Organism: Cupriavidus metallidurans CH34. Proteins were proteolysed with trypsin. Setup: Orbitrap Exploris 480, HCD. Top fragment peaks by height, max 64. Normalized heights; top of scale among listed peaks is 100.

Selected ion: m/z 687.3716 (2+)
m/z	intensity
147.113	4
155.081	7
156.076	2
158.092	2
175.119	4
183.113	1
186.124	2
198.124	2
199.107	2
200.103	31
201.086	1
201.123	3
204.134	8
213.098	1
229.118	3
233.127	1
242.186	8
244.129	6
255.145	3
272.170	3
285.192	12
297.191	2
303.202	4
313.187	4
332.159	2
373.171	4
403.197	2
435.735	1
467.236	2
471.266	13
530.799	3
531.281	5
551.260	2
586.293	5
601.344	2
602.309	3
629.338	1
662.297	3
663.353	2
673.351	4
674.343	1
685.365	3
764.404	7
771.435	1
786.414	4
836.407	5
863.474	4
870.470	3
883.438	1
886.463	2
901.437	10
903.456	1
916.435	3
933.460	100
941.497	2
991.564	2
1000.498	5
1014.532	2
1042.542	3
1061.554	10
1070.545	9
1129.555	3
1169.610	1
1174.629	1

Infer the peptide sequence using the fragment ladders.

Precursor at m/z 687.3716 and 2+, hence neutral mass 1372.729 Da.

y series | from C-terminus | start H2O + H+ (19.018):
y1 175.119: +156.101 = R
y2 272.170: +97.051 = P
y4 531.281: +259.111 = a gap that could be C(+57.02) + V, or M + Q
y5 602.309: +71.028 = A
y6 673.351: +71.042 = A
y7 836.407: +163.056 = Y
y8 933.460: +97.053 = P
y9 1061.554: +128.094 = K
y10 1174.629: +113.075 = L/I
Step from the final y ion to the whole peptide (MH+): 199.11 = a gap that could be A + Q

Here is the b series, read from the N-terminus and starting from a proton (1.007):
b? 200.103: +199.096 = a gap that could be A + Q
b? 313.187: +113.084 = L/I

Result: [gap 199.096]LKPYAA[gap 259.111]PR, incomplete where a mass is shown. Mass does not tell L from I, so L stands for either.

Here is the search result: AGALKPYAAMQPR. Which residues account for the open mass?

199.096 = AGA (calculated 199.096)
259.111 = MQ (calculated 259.099)
Calculated mass 1372.729 Da; observed 1372.729 Da.

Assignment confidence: 99%
Assignments: 158.092 is y1-NH3, 175.119 is y1, 200.103 is b3, 242.186 is int LK, 255.145 is y2-NH3, 272.170 is y2, 285.192 is a4, 313.187 is b4, 332.159 is int PYA, 403.197 is int PYAA, 467.236 is y8++, 531.281 is y4, 602.309 is y5, 662.297 is int PYAAMQ, 673.351 is y6, 836.407 is y7, 916.435 is y8-NH3, 933.460 is y8, 1061.554 is y9, 1174.629 is y10
Likely co-fragmented peptide: SGVEVDTVDGPAAR (2+), giving 244.129 is b3, 373.171 is b4, 471.266 is y5, 586.293 is y6, 685.365 is y7, 786.414 is y8, 901.437 is y9, 1000.498 is y10, 1129.555 is y11